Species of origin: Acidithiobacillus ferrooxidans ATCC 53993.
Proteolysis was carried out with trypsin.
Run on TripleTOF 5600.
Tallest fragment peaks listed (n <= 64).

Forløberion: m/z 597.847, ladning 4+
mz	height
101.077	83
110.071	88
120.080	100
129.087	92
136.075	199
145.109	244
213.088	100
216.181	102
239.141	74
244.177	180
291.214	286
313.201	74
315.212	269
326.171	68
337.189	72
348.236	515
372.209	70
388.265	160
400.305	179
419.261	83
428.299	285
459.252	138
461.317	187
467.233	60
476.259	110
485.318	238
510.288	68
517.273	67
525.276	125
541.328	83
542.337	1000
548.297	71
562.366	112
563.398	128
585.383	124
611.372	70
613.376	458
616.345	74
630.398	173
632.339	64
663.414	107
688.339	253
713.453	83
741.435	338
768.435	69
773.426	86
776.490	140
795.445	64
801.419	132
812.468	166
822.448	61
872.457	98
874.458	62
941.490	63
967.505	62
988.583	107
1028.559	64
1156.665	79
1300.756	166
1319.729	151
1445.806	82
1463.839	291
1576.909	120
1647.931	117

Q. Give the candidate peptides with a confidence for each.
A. [iTRAQ4plex]-VALGGAQALYGVRPDLTTLGK[iTRAQ4plex]
Assignment confidence: 0.99

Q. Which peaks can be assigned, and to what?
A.
Imm-Y 136.075
cleaved tag 145.109
int. PD 213.088
a1 216.181
b1 244.177
y1 291.214
b2 315.212
int. PDL 326.171
y2 348.236
a3 400.305
b3 428.299
y3 461.317
int. YGVR 476.259
b4 485.318
b5 542.337
y4 562.366
a6 585.383
b6 613.376
y16+++ 616.345
y5 663.414
b7 741.435
y6 776.490
b8-NH3 795.445
b8 812.468
y8 988.583
y11 1300.756
y12-H2O 1445.806
y12 1463.839
y13 1576.909
y14 1647.931

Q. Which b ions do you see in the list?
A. b1, b2, b3, b4, b5, b6, b7 and b8.

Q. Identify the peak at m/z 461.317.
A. The peak at m/z 461.317 is assigned to y3, which represents the last 3 residues (LGK), charge 1+.